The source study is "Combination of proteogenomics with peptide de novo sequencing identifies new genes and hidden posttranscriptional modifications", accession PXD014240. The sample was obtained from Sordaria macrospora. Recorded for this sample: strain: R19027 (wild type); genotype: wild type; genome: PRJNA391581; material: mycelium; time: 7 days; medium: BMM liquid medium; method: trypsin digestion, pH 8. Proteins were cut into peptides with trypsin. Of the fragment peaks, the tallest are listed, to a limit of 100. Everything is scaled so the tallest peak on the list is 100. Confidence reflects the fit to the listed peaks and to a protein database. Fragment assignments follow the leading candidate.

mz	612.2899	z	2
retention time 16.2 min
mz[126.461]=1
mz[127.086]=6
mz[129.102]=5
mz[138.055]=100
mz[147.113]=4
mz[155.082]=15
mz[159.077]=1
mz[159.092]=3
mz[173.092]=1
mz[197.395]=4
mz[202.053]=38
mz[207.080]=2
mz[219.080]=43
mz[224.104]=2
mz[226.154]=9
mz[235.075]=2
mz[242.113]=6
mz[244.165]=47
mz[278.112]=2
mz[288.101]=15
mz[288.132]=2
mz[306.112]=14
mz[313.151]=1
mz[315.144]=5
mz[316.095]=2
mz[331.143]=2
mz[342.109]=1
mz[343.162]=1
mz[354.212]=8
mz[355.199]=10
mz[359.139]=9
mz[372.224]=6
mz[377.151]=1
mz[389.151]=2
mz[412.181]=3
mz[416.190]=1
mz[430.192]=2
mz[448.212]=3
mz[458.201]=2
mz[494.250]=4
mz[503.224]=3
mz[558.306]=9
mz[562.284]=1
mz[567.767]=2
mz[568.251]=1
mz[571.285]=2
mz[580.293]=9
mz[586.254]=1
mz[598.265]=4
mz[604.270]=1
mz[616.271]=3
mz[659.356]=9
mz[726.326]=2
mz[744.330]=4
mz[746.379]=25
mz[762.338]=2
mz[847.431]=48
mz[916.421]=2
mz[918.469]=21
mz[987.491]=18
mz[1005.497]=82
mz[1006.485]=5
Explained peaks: 129.102 = y1-H2O; 147.113 = y1; 155.082 = b2-CH4SO; 159.077 = internal SA; 159.092 = immonium W; 173.092 = internal AT; 207.080 = internal M[Oxidation]S-CO; 219.080 = b2; 226.154 = y2-H2O; 235.075 = internal M[Oxidation]S; 242.113 = b3-CH4SO; 244.165 = y2; 288.101 = b3-H2O; 288.132 = internal TW; 306.112 = b3; 313.151 = b4-CH4SO; 315.144 = internal WQ; 354.212 = y3-H2O; 355.199 = y3-NH3; 359.139 = b4-H2O; 372.224 = y3; 377.151 = b4; 416.190 = internal TWQ; 494.250 = y9-H2O^2; 503.224 = internal STWQ; 558.306 = y4; 567.767 = y10-H2O^2; 580.293 = p-CH4SO^2; 659.356 = y5; 746.379 = y6; 847.431 = y7; 916.421 = b9-CH4SO; 918.469 = y8; 987.491 = y9-H2O; 1005.497 = y9
Proposed peptide: AM[Oxidation]SATSTWQPK (0.99)
Modified residues: oxidation on M2
Elemental formula: C52H82N14O18S
Theoretical neutral mass: 1222.5652 Da
Mass error: +0.0 ppm
Bond coverage: 9 of 10
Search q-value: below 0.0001
Taxon: Sordaria macrospora
Neutral mass: 1222.565 Da
Order taken from the database: A1-M2